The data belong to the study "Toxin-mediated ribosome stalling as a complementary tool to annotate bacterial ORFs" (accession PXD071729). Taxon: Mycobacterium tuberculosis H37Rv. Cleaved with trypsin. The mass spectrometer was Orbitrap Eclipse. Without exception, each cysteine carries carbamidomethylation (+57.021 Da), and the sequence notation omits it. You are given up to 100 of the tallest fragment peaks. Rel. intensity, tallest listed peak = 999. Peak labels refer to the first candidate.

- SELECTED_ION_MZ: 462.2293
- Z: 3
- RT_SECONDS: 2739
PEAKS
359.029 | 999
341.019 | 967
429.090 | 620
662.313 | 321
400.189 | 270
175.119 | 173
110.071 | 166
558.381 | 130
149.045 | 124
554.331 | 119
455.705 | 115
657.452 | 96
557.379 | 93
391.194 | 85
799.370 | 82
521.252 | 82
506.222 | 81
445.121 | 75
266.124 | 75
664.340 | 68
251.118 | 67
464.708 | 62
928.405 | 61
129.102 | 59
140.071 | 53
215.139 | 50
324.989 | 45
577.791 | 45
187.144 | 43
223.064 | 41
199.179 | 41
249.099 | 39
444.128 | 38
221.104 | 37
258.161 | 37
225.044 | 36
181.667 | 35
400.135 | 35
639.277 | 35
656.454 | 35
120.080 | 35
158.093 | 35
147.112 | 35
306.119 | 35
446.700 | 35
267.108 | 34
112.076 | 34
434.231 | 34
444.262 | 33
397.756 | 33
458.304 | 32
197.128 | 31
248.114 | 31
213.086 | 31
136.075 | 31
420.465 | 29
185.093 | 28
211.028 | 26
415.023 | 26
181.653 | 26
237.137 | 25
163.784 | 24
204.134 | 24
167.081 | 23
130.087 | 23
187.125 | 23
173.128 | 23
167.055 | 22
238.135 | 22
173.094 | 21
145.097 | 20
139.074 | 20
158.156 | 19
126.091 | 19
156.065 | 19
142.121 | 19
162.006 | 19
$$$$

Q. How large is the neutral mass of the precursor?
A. The expression (m/z − 1.00728) × 3 evaluates to 1383.666 Da.

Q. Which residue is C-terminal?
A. R (arginine).

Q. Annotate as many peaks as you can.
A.
| m/z | ion |
|---|---|
| 662.313 | y6+ |
| 400.189 | y7++ |
| 175.119 | y1+ |
| 110.071 | imm H |
| 455.705 | y8-H2O++ |
| 391.194 | y3+ |
| 799.370 | y7+ |
| 521.252 | y9++ |
| 506.222 | y4+ |
| 464.708 | y8++ |
| 928.405 | y8+ |
| 577.791 | y10++ |
| 158.093 | y1-NH3+ |
| 213.086 | b2-H2O+ |

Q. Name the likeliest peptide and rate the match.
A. ETLIEHGVDSER
Assignment confidence: 99%

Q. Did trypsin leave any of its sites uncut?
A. No site was missed.

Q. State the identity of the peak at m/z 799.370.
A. Identity of m/z 799.370: y7+ - the last 7 residues (HGVDSER), charge 1+.

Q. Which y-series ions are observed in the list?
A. y1, y3, y4, y6, y7, y8, y9 and y10.